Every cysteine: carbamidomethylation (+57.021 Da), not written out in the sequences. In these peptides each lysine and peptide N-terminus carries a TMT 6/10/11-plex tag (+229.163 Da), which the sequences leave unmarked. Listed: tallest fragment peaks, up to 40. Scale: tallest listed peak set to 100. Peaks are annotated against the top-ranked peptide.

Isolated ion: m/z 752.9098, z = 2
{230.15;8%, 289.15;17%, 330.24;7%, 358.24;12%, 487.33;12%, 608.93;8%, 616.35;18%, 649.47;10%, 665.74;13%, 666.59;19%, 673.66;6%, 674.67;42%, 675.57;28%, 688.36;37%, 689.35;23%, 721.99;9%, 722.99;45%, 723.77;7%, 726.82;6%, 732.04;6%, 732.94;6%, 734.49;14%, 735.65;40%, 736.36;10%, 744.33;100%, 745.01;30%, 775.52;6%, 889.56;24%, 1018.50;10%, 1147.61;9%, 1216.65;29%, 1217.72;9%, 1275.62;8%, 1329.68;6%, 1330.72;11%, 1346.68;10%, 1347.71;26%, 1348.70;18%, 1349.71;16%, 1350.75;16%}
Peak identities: [(289.15, "y_2"), (775.52, "y_4"), (889.56, "y_5"), (1018.50, "y_6"), (1147.61, "y_7"), (358.24, "b_1"), (487.33, "b_2"), (616.35, "b_3"), (1216.65, "b_6"), (608.93, "b_6++"), (1330.72, "b_7"), (330.24, "a_1"), (744.33, "parent-H2O++"), (1217.72, "b_6 M+1")]
Leading candidate: QEENKENR (99%)
PTMs: only the fixed ones | Calculated mass: 1503.8047 Da | Precursor mass error: +0.2 ppm | Bond coverage: 6 of 7 | Protein: Filaggrin (FLG, P20930) | Location: 115-122 | Taxon: Homo sapiens | Stretches of unproven order: K5-E6

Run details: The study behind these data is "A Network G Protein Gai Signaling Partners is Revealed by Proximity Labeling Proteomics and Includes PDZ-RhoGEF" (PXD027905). Organism: Homo sapiens. The protein sample was treated with trypsin for digestion. Instrument used: Orbitrap Fusion. Fragmentation used: CID. Fragment masses are of low resolution, good to about 0.5 m/z.